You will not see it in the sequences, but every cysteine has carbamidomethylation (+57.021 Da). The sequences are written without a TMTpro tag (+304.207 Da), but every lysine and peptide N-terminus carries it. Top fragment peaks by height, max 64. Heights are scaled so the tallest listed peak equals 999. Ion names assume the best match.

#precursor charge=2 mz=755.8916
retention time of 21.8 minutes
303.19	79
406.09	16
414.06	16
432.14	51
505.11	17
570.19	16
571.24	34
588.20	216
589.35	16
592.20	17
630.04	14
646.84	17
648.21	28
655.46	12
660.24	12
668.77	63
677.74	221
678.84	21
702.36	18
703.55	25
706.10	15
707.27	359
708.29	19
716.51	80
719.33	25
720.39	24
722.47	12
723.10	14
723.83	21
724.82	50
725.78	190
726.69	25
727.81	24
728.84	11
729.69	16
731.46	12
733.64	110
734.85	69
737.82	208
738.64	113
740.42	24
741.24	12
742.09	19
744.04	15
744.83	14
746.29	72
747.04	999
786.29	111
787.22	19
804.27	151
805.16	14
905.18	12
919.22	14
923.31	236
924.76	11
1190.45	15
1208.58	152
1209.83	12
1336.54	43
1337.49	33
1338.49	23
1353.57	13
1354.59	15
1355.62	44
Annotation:
303.19,y2 +QR
432.14,y3 +E
588.20,y4 +R
804.27,y6 +TN[Deamidated]
707.27,b4
923.31,b6 +TN[Deamidated]
1208.58,b8 +RE
1336.54,b9 +Q
668.77,b9(2+)
571.24,y4-17
786.29,y6-18
747.04,precursor-18(2+)
589.35,y4 M+1
708.29,b4 M+1
805.16,y6 M+1
1337.49,b9 M+1
Putative IDs:
- TVSDTN[Deamidated]REQR [95%]
Mods: deamidation on N6 | Backbone bonds with an ion: 5 of 9 | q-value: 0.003 | Precursor neutral mass: 1509.769 Da

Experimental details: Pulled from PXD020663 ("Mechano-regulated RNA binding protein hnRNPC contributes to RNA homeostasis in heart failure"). Organism: Homo sapiens. Enzymatic digestion was performed using trypsin. Instrument: Orbitrap Fusion Lumos, CID. Fragment m/z values are accurate only to about 0.5.